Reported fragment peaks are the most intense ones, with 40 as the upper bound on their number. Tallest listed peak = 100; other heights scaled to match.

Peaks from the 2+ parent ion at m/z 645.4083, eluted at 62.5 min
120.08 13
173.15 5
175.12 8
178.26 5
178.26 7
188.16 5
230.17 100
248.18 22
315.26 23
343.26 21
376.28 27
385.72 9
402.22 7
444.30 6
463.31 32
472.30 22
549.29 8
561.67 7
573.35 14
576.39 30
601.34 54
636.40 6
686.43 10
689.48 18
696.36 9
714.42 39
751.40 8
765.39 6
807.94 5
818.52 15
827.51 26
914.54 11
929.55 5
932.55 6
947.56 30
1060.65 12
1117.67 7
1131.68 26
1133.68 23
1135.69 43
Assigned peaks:
ion	m/z
y1	376.28
y2	463.31
y3	576.39
y4	689.48
y5	818.52
y6	947.56
b1	343.26
b2	472.30
b3	601.34
b4	714.42
b5	827.51
b6	914.54
y6-H2O	929.55
a1	315.26
a2	444.30
a3	573.35
a4	686.43
prec-H2O²⁺	636.40
cleaved tag	230.17
Ranked matches:
* [TMT6plex]-IEEILSK[TMT6plex] (prob. 99%)
Monoisotopic mass: 1288.8008 Da; Precursor error: +1.0 ppm; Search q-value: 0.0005; Residues the ladder does not order: none

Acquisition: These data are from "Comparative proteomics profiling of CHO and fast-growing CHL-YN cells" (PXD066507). Species sampled: Cricetulus griseus. The sample: tmt channels: CHO-K1-IgG cells, CHL-YN-IgG cells, lung tissue (triplicates); fraction: 12. The protease here was trypsin. The spectra come from Orbitrap Fusion Lumos, and fragmentation was by HCD.